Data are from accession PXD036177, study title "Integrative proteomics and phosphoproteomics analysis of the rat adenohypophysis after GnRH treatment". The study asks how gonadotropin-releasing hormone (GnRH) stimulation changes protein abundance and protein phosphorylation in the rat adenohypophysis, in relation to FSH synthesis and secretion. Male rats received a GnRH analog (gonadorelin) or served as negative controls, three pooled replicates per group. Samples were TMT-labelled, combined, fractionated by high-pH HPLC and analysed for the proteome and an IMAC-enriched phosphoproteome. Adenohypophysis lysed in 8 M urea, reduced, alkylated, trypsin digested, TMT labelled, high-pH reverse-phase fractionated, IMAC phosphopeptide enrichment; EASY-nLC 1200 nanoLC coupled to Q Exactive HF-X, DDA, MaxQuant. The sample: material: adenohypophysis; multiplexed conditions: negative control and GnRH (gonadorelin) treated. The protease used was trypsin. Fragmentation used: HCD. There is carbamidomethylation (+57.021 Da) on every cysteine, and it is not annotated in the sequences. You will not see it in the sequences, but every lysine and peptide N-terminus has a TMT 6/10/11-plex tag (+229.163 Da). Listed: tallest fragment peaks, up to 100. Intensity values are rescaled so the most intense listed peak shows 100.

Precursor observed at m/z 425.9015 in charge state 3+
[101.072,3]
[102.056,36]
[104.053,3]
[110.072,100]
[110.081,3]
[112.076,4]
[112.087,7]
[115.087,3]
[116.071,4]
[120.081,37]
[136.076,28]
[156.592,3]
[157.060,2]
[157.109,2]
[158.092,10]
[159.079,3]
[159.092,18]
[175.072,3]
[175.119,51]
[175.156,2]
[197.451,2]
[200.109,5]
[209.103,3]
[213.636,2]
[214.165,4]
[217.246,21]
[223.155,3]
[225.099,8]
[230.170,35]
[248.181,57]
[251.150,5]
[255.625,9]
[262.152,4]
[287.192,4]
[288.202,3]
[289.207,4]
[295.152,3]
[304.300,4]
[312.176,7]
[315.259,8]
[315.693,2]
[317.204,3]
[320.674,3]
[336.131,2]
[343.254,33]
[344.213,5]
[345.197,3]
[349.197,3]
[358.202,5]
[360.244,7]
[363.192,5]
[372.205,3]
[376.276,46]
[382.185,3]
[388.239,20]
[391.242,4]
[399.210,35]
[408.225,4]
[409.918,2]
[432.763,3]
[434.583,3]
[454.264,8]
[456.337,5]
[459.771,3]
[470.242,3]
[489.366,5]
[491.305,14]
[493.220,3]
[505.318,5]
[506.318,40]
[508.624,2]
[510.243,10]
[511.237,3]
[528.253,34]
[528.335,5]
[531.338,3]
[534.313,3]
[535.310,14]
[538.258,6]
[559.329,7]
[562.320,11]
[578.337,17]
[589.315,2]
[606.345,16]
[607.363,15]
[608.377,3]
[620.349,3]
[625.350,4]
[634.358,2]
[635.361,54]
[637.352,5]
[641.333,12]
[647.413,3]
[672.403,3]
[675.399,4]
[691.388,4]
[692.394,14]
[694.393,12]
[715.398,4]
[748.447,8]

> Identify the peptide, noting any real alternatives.
1) LYELESHR 99%

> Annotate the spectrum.
y1 175.119 | y2 312.176 | y2(2+) 156.592 | y3 399.210 | y3(2+) 200.109 | y4 528.253 | y5 641.333 | b1 343.254 | b2 506.318 | b3 635.361 | b4 748.447 | y1-H2O 157.109 | y1-NH3 158.092 | y2-NH3 295.152 | y3-NH3 382.185 | y4-H2O 510.243 | y4-H2O(2+) 255.625 | a1 315.259 | a3 607.363 | internal-SH 225.099 | E immonium 102.056 | H immonium 110.072 | R-NH3 immonium 112.087 | Y immonium 136.076 | tag ion 230.170

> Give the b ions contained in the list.
b1, b2, b3 and b4.

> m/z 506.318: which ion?
At m/z 506.318 the ion is b2, which denotes the first 2 residues (LY), charge 1+.

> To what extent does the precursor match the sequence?
The calculated m/z comes out at 425.9013, for an error of +0.4 ppm.

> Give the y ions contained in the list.
y1, y2, y3, y4 and y5.